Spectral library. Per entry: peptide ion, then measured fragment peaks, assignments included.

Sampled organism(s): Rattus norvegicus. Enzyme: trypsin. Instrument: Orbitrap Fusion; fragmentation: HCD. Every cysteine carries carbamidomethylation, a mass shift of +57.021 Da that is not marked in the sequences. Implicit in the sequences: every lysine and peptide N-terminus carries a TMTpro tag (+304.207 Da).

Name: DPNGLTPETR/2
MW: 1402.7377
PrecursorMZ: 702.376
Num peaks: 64
136.06 3
152.06 4
158.09 2 y1-NH3
173.50 10
175.12 11 y1
199.11 2 int TP
212.10 1 int PN
227.10 3 int PE
230.17 8
233.18 2
259.14 5 y2-NH3
269.12 3 int PNG
276.17 24 y2
296.09 1
305.21 5 intact tag
312.05 1
322.24 1
323.22 2
328.15 3 int TPE
337.19 2
345.18 1
348.26 4
354.21 2
382.21 2 int PNGL
420.24 49 b1
442.23 2
449.27 2
451.32 2
451.75 1
465.24 2
467.22 2
483.25 2 int PNGLT
485.23 10 y4-NH3
502.26 7 y4
502.31 3
586.28 2 y5-NH3
603.31 2 y5
620.36 5
631.34 2 b3
670.40 1
680.36 3
684.39 2
688.36 7 b4
768.35 2
773.41 2 y7
773.45 3 a5
785.38 18
801.44 5 b5
869.45 3 y8-H2O
870.45 4
884.48 2 b6-H2O
902.49 5 b6
940.48 11
966.50 6 y9-H2O
967.49 4 y9-NH3
984.51 100 y9
1128.58 2 b8
1174.58 2
1231.60 2
1242.61 5
1243.60 7
1246.62 6
1247.62 7
1248.62 11
P(correct): 99%

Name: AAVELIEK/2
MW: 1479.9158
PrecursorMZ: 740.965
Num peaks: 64
173.15 5
173.50 18
173.50 3
175.12 10
177.11 6
178.17 3
179.17 3
230.17 49
232.18 12
233.18 19
248.19 4
300.16 6 int AVE
304.23 4
305.21 40 intact tag
323.22 4
342.20 3 int VEL
348.26 25 a1
376.25 82 b1
388.29 13
413.24 6 int AVEL
419.29 10 a2
420.24 4
434.26 3
447.29 80 b2
451.32 75 y1
488.28 8
518.36 8 a3
546.36 51 b3
562.35 9 y2-H2O
563.30 6
564.40 4
580.36 68 y2
647.40 8 a4
675.40 100 b4
692.46 4
693.45 37 y3
731.96 3 prec-H2O 2+
760.49 6 a5
788.48 80 b5
806.53 34 y4
873.57 4 a6
901.57 42 b6
917.56 6 y5-H2O
935.57 24 y5
1030.61 25 b7
1034.64 10 y6
1048.62 5
1061.57 5
1105.68 17 y7
1176.71 8
1248.75 4
1251.76 8
1302.78 4
1303.77 4
1307.80 3
1319.67 5
1319.79 14
1320.79 41
1323.80 29
1324.69 4
1324.80 30
1325.69 5
1325.80 34
1326.80 35
P(correct): 99%